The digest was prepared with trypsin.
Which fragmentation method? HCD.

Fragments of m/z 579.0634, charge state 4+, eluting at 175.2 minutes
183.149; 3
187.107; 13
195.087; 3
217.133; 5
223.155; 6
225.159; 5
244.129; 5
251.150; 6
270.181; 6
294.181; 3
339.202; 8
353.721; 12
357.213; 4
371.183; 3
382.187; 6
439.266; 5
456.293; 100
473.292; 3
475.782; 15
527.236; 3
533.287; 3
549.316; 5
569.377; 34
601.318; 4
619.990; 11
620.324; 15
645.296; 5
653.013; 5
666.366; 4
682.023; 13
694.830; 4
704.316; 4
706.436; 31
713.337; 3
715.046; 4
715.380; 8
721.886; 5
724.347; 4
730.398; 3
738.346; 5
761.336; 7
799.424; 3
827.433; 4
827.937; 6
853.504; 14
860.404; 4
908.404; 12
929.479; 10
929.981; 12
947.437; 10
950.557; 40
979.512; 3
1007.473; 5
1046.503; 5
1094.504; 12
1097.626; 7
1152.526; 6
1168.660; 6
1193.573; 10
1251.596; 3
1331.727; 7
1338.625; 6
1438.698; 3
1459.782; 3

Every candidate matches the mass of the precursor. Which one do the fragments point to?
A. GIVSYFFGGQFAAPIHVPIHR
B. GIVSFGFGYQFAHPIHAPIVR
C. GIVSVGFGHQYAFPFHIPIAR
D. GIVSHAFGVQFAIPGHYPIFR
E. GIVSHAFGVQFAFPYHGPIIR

Answer: C
b and y ions matched to peaks: 5 for A, 5 for B, 22 for C, 5 for D and 5 for E.

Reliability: very high
Ion assignments: 456.293 is y4 | 569.377 is y5 | 706.436 is y6 | 353.721 is y6++ | 853.504 is y7 | 950.557 is y8 | 475.782 is y8++ | 1097.626 is y9 | 549.316 is y9++ | 1168.660 is y10 | 1331.727 is y11 | 666.366 is y11++ | 1459.782 is y12 | 730.398 is y12++ | 827.433 is y14++ | 653.013 is y17+++ | 682.023 is y18+++ | 715.046 is y19+++ | 270.181 is b3 | 357.213 is b4 | 929.479 is b17++ | 619.990 is b17+++ | 439.266 is y4-NH3 | 721.886 is y12-NH3++ | 339.202 is b4-H2O | 187.107 is internal-VS | 195.087 is internal-GH | 223.155 is internal-HI-CO | 244.129 is internal-SVG | 251.150 is internal-HI | 382.187 is internal-PFH | 620.324 is b17+++ isotope | 715.380 is y19+++ isotope | 827.937 is y14++ isotope | 929.981 is b17++ isotope